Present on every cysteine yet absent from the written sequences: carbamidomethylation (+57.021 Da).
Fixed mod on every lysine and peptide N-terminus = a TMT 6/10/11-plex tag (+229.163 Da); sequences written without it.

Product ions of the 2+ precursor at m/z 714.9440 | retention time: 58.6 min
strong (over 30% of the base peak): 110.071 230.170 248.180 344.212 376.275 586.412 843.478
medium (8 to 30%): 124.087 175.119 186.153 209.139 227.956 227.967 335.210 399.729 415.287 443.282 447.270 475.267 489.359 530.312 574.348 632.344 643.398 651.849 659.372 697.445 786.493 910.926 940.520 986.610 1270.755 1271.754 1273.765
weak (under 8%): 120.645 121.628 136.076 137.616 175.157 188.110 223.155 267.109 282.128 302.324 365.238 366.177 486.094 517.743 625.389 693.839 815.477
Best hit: NVSLAEPIK - 0.99
Elemental formula: C59[13C]8H115N13[15N]2O18; Monoisotopic mass: 1427.8754 Da; Precursor mass error: -1.3 ppm; Explained intensity: 48%; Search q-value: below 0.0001; Residues the ladder does not order: A5-E6
Peak annotations: tag ion (230.170), b1+ (344.212), y1+ (376.275), a2+ (415.287), b2+ (443.282), y2+ (489.359), b3+ (530.312), y3+ (586.412), b4-H2O+ (625.389), b4+ (643.398), y4-H2O+ (697.445), y5+ (786.493), a6+ (815.477), b6+ (843.478), b7+ (940.520), y7+ (986.610)

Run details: The specimen is from Drosophila melanogaster. Recorded for this sample: material: embryos; time: 18-24 h after egg laying; extract: anti-HA immunoprecipitation; mixed conditions: BRWD3-HA IP and Oregon-R control IP, 3 replicates each. The enzyme used for digestion was trypsin. Which instrument and fragmentation? Orbitrap Fusion and HCD.